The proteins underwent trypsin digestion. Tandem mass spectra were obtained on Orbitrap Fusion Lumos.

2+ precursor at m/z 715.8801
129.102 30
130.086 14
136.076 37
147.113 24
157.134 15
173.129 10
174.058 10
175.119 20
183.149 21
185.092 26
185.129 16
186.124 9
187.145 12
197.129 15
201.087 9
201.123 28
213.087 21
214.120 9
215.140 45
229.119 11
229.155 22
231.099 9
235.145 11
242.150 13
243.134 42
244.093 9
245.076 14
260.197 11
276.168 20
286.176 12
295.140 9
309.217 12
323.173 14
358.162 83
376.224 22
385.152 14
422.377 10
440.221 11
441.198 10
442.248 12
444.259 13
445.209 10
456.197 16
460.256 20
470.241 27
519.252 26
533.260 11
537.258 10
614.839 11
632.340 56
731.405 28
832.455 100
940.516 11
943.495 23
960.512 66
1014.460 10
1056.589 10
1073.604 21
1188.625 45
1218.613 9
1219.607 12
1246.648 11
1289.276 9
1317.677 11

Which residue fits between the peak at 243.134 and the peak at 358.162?
A residue mass of 115.027, that of aspartate (D), matches the observed gap of 115.028.

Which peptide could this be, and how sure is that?
1. IEDLQTVLNETR	very high

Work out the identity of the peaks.
175.119	y1
276.168	y2
519.252	y4
632.340	y5
731.405	y6
832.455	y7
960.512	y8
1073.604	y9
1188.625	y10
1317.677	y11
243.134	b2
358.162	b3
943.495	y8-NH3
215.140	a2
173.129	int TV-CO
201.123	int TV
213.087	int ET-H2O
229.119	int DL
231.099	int ET
242.150	int LQ
244.093	int NE
245.076	int ED

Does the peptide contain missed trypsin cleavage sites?
Missed sites: 0.

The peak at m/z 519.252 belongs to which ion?
At m/z 519.252 the ion is y4, which denotes the last 4 residues (NETR), charge 1+.

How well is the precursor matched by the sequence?
The deviation from the calculated m/z of 715.8779 is +3.1 ppm.

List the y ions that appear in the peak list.
y1, y2, y4, y5, y6, y7, y8, y9, y10 and y11.